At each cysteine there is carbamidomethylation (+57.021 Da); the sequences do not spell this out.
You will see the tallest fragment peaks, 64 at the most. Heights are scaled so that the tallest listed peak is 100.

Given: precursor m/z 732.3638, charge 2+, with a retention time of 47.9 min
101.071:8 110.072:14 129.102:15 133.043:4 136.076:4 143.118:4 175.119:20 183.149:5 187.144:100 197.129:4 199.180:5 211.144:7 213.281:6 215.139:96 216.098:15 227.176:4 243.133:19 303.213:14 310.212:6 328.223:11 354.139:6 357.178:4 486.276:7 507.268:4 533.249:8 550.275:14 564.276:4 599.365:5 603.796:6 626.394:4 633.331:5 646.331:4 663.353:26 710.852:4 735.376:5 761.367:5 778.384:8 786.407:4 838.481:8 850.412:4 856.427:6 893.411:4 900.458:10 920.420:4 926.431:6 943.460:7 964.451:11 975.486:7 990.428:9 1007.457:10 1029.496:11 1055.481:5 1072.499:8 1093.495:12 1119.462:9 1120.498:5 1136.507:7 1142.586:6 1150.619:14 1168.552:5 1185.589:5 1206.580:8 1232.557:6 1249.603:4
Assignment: TLLENDDLGM(ox)K(carb)R, probability 0.75
Peak identities: 175.119 -> y1 | 550.275 -> y4 | 663.353 -> y5 | 778.384 -> y6 | 893.411 -> y7 | 1007.457 -> y8 | 1136.507 -> y9 | 1249.603 -> y10 | 215.139 -> b2 | 328.223 -> b3 | 486.276 -> y4-CH4SO | 533.249 -> y4-NH3 | 599.365 -> y5-CH4SO | 646.331 -> y5-NH3 | 761.367 -> y6-NH3 | 943.460 -> y8-CH4SO | 990.428 -> y8-NH3 | 1072.499 -> y9-CH4SO | 1119.462 -> y9-NH3 | 1185.589 -> y10-CH4SO | 1232.557 -> y10-NH3 | 197.129 -> b2-H2O | 310.212 -> b3-H2O | 187.144 -> a2 | 199.180 -> int LL-CO | 227.176 -> int LL | 243.133 -> int LE | 357.178 -> int LEN

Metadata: organism=Dreissena polymorpha. The proteins underwent trypsin digestion. Acquired on Q Exactive HF.